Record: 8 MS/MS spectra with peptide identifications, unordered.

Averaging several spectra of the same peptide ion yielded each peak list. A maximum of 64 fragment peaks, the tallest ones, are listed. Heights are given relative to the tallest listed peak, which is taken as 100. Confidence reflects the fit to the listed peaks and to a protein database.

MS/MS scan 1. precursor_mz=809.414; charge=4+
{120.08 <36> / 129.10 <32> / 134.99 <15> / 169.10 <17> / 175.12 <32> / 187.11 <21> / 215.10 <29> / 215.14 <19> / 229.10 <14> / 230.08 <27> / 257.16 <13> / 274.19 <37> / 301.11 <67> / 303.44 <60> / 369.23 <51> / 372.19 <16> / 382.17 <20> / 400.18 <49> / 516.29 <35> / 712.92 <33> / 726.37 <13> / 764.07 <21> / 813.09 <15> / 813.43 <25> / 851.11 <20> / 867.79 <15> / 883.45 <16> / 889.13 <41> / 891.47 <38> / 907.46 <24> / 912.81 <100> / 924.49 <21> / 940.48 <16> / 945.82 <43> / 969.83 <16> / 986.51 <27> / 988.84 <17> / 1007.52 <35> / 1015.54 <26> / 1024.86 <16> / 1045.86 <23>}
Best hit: VDGGAVANNFLM[Oxidation]QFQSDILGTRVERPEVR (0.90)
Cleavages seen: 13 of 28; Residues the ladder does not order: G3-A5, Q13-D17, I18-E27
Ions assigned: imm. F = 120.08 | y1 = 175.12 | a2 = 187.11 | b2 = 215.10 | int. NN = 229.10 | int. DGG = 230.08 | y2-NH3 = 257.16 | y2 = 274.19 | int. DGGA = 301.11 | a5 = 372.19 | b5-H2O = 382.17 | b5 = 400.18 | y12++ = 712.92 | y18+++ = 726.37 | y19+++ = 764.07 | y20+++ = 813.09 | y20+++ isotope = 813.43 | y21+++ = 851.11 | y22+++ = 889.13 | y23+++ = 912.81 | y24+++ = 945.82 | y27+++ = 1007.52 | y17++ = 1015.54 | y28+++ = 1045.86

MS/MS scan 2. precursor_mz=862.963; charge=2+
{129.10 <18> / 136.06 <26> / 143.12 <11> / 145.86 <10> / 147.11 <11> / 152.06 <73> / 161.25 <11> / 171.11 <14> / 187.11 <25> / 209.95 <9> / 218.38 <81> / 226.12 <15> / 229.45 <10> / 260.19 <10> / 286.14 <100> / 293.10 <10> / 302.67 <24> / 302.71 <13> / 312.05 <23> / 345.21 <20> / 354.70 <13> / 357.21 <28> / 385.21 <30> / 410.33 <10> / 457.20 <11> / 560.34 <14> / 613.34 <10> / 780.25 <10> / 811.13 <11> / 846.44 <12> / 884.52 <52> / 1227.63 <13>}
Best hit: VADVINNDPQVGDKLK (0.99)
Cleavages seen: 8 of 15; Residues the ladder does not order: V1-A2, N6-D8, P9-V11, G12-K14
Ions assigned: y1-H2O = 129.10 | a2 = 143.12 | y1 = 147.11 | b2 = 171.11 | y2 = 260.19 | b3 = 286.14 | a4 = 357.21 | b4 = 385.21 | int. INND = 457.20 | y5 = 560.34 | y8 = 884.52 | y11 = 1227.63

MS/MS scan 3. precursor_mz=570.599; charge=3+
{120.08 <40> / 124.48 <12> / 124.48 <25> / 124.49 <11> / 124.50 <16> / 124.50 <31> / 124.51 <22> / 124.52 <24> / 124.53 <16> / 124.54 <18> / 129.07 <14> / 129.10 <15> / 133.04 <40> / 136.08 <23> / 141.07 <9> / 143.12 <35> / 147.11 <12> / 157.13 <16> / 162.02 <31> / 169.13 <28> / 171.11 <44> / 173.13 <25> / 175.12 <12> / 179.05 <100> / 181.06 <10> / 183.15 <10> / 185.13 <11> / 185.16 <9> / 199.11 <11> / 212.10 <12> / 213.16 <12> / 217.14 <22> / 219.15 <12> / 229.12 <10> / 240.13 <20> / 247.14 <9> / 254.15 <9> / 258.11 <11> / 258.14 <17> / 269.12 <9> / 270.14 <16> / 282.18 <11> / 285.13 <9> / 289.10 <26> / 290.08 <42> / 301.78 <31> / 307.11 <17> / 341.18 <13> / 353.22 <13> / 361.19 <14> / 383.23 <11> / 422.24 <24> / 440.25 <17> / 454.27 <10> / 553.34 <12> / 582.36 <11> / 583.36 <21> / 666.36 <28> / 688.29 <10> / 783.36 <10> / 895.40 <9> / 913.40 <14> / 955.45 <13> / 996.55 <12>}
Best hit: VASISLPTSC[Carbamidomethyl]ASAGTQC[Carbamidomethyl] (0.90)
Cleavages seen: 4 of 16; Residues the ladder does not order: V1-A2, I4-T15
Ions assigned: imm. C(cam) = 133.04 | a2 = 143.12 | b2 = 171.11 | y1 = 179.05 | b3-H2O = 240.13 | b3 = 258.14 | y2-H2O = 289.10 | y2-NH3 = 290.08 | y2 = 307.11 | b4-H2O = 353.22 | b5-H2O = 440.25 | b6-H2O = 553.34

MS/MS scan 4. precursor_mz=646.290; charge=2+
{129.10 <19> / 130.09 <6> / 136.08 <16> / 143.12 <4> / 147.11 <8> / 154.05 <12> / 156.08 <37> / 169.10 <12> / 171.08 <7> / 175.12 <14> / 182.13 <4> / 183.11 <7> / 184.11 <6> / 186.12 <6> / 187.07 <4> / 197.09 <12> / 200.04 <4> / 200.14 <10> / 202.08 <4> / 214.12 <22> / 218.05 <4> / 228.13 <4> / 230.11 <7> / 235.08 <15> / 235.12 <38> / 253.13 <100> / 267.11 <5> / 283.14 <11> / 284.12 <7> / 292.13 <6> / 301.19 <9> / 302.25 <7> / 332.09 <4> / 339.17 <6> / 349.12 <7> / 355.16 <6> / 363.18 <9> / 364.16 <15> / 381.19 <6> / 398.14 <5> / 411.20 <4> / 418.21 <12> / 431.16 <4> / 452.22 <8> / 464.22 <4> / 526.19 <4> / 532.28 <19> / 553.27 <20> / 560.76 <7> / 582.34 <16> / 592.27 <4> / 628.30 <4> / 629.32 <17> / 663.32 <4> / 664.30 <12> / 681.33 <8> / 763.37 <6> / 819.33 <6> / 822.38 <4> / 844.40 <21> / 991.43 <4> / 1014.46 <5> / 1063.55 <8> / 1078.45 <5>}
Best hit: VNSM[Oxidation]YQTAQPH (0.99)
Cleavages seen: 9 of 10; Residues the ladder does not order: V1-N2
Ions assigned: imm. Y = 136.08 | y1 = 156.08 | a2 = 186.12 | b2-NH3 = 197.09 | int. NS = 202.08 | b2 = 214.12 | int. QT = 230.11 | int. SM[Oxidation] = 235.08 | y2-H2O = 235.12 | y2 = 253.13 | b3-H2O = 283.14 | b3-NH3 = 284.12 | int. YQ = 292.13 | int. NSM[Oxidation] = 349.12 | y3-H2O = 363.18 | y3-NH3 = 364.16 | y3 = 381.19 | int. SM[Oxidation]Y = 398.14 | b4-NH3 = 431.16 | y4 = 452.22 | int. YQTA = 464.22 | int. SM[Oxidation]YQ = 526.19 | y5 = 553.27 | y6-H2O = 663.32 | y6-NH3 = 664.30 | y6 = 681.33 | y7 = 844.40 | y8 = 991.43 | y9-CH4SO = 1014.46 | y9 = 1078.45

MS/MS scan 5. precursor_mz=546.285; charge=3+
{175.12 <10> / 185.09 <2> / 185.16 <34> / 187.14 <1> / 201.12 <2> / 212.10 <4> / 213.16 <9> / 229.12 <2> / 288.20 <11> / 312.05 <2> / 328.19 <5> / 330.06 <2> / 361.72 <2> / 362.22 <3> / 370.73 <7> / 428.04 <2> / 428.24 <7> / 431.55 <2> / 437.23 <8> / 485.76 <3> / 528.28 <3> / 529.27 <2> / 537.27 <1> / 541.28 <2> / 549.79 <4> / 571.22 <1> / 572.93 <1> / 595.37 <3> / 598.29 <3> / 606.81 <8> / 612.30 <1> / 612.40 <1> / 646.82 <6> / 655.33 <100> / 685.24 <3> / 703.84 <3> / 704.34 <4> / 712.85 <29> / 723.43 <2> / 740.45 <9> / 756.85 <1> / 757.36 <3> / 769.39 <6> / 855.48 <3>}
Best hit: VIDPNQDDQPALRR (0.99)
Cleavages seen: 10 of 13; Residues the ladder does not order: P10-R13
Ions assigned: y1 = 175.12 | a2 = 185.16 | int. ID-CO = 201.12 | int. PN = 212.10 | b2 = 213.16 | int. ID = 229.12 | b3 = 328.19 | y6-NH3++ = 362.22 | y6++ = 370.73 | y7++ = 428.24 | y11+++ = 437.23 | y8++ = 485.76 | y9-NH3++ = 541.28 | y9++ = 549.79 | y5-NH3 = 595.37 | y10-NH3++ = 598.29 | y10++ = 606.81 | y5 = 612.40 | y11-NH3++ = 646.82 | y11++ = 655.33 | y12-H2O++ = 703.84 | y12-NH3++ = 704.34 | y12++ = 712.85 | y6-NH3 = 723.43 | y6 = 740.45 | y13++ = 769.39 | y7 = 855.48

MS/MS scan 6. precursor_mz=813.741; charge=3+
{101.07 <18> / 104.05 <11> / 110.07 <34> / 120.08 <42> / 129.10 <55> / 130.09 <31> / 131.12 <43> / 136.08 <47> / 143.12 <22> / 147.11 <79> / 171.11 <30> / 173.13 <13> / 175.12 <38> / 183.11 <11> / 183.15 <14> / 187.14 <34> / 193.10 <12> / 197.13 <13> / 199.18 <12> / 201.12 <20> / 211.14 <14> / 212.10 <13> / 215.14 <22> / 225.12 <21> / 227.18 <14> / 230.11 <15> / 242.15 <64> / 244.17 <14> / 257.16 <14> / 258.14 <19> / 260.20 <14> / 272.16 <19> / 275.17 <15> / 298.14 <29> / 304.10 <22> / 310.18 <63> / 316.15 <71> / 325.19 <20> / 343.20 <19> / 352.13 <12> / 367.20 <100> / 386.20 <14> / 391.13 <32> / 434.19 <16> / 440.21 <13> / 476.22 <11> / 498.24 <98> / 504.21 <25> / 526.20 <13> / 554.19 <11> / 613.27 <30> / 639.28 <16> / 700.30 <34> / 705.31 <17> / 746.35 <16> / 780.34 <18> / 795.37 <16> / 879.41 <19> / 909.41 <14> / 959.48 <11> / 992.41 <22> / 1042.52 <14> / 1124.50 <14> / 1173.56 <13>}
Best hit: VNEHYHVPLLLSQYGYSTYR (0.90)
Cleavages seen: 6 of 19; Residues the ladder does not order: V1-H6, P8-L11, S12-Q13, G15-Y19
Ions assigned: imm. Q = 101.07 | imm. H = 110.07 | imm. Y = 136.08 | y1 = 175.12 | b7++ = 440.21 | y6 = 746.35 | b6 = 780.34 | b7 = 879.41 | y7 = 909.41 | b18-H2O++ = 1042.52 | y9 = 1124.50

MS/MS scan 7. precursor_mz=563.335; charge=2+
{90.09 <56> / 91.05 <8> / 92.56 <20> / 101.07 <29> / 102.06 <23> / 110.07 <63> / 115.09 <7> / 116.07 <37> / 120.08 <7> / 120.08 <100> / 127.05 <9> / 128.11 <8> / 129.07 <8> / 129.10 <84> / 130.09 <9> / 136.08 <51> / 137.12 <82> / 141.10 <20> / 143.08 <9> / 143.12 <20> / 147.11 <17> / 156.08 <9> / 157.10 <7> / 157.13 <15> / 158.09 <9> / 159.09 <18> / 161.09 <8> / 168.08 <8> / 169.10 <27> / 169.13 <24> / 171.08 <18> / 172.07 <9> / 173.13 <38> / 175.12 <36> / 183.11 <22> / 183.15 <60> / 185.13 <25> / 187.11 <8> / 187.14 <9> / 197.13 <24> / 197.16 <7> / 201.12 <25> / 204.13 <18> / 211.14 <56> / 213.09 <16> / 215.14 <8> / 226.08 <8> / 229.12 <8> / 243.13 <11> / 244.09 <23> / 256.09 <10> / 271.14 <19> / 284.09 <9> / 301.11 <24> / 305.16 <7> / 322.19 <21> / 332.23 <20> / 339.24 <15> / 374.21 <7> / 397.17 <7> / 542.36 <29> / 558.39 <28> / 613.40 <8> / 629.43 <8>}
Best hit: VGNELAPLKGK (0.99)
Cleavages seen: 7 of 10; Residues the ladder does not order: V1-G2, E4-L5, P7-L8
Ions assigned: imm. E = 102.06 | a2 = 129.10 | y1-NH3 = 130.09 | y1 = 147.11 | b2 = 157.10 | y2-NH3 = 187.11 | y2 = 204.13 | b3 = 271.14 | y3 = 332.23 | y5 = 542.36 | y6 = 613.40

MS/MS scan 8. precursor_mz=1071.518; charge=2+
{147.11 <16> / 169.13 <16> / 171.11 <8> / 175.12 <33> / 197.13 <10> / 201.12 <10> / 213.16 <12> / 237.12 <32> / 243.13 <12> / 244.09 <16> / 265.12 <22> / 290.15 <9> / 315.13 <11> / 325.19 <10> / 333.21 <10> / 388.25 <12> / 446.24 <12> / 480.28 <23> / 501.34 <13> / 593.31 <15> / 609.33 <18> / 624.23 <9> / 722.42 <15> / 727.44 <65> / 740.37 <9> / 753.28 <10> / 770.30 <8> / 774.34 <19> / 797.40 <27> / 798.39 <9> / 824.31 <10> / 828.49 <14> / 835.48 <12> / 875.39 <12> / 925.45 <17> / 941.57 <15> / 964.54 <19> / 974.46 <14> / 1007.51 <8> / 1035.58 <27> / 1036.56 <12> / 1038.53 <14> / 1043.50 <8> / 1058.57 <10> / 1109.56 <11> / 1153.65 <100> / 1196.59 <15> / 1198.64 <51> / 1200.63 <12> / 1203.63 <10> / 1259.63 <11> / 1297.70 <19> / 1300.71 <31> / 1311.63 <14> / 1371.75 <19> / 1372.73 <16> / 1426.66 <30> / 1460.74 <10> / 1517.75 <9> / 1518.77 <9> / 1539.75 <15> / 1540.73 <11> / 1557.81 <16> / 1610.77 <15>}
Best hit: TYFDN[Deamidated]EAFPDLTPELGALK (0.99)
Cleavages seen: 10 of 18; Residues the ladder does not order: T1-Y2, F3-E6, P9-D10, P13-E14, G16-L18
Ions assigned: y1 = 147.11 | a2 = 237.12 | b2 = 265.12 | y4 = 388.25 | y5 = 501.34 | b5-H2O = 624.23 | y7 = 727.44 | b6-H2O = 753.28 | b7-H2O = 824.31 | y8 = 828.49 | y9 = 941.57 | y11 = 1153.65 | y12 = 1300.71 | y13 = 1371.75

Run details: This sample is of Escherichia coli origin. Fragmented by HCD.